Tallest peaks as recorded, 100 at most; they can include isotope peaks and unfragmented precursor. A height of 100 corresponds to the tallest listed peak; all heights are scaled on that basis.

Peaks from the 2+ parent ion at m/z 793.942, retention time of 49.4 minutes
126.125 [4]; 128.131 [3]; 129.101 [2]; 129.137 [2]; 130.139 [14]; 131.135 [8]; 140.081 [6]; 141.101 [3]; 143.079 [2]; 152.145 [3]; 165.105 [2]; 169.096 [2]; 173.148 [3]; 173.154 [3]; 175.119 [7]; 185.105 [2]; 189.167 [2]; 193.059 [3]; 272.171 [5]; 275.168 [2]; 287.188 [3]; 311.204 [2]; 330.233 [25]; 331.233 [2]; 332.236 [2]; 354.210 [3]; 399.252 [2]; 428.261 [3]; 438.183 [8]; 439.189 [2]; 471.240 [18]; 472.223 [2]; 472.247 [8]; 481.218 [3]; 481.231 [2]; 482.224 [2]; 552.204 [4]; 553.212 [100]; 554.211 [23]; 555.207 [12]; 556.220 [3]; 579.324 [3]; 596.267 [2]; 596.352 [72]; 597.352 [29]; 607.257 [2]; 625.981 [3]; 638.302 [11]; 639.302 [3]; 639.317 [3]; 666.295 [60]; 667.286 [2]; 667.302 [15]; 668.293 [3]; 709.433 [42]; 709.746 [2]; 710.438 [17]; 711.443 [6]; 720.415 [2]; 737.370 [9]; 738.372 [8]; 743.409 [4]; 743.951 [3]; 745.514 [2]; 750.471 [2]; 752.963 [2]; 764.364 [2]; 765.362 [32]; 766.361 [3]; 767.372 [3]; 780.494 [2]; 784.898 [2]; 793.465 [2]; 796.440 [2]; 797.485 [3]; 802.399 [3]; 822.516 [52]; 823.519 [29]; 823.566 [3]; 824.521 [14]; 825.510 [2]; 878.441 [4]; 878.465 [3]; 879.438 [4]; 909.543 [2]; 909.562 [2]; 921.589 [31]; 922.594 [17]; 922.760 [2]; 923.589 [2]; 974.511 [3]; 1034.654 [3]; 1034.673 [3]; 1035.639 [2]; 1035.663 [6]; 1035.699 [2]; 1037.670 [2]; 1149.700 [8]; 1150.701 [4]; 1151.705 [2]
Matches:
- (+229.16)-GC(+47.98)DLVIIPAGVPR (confidence 0.90)
Formula: C66[13C]4H120N17[15N]O21S; Intensity explained: 77%; Cleavages seen: 10 of 12; Neutral mass: 1585.869 Da; Order not fixed by the main ion series: P8-A9, G10-V11
Matched peaks: 126.125 reporter | 128.131 reporter | 129.137 reporter | 130.139 reporter | 131.135 reporter | 141.101 internal PA-28 | 169.096 internal PA | 175.119 y1 | 272.171 y2 | 287.188 b1 | 354.210 y3-17 | 428.261 y4 | 438.183 b2 | 439.189 b2 isotope | 553.212 b3 | 554.211 b3 isotope | 579.324 y6-17 | 596.352 y6 | 597.352 y6 isotope | 638.302 a4 | 639.302 a4 isotope | 666.295 b4 | 667.302 b4 isotope | 709.433 y7 | 710.438 y7 isotope | 711.443 y7 2nd isotope | 737.370 a5 | 738.372 a5 isotope | 765.362 b5 | 766.361 b5 isotope | 822.516 y8 | 823.519 y8 isotope | 824.521 y8 2nd isotope | 878.441 b6 | 879.438 b6 isotope | 921.589 y9 | 922.594 y9 isotope | 923.589 y9 2nd isotope | 1034.673 y10 | 1149.700 y11 | 1150.701 y11 isotope | 1151.705 y11 2nd isotope

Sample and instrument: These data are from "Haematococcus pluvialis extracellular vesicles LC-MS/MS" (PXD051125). Digestion enzyme: trypsin.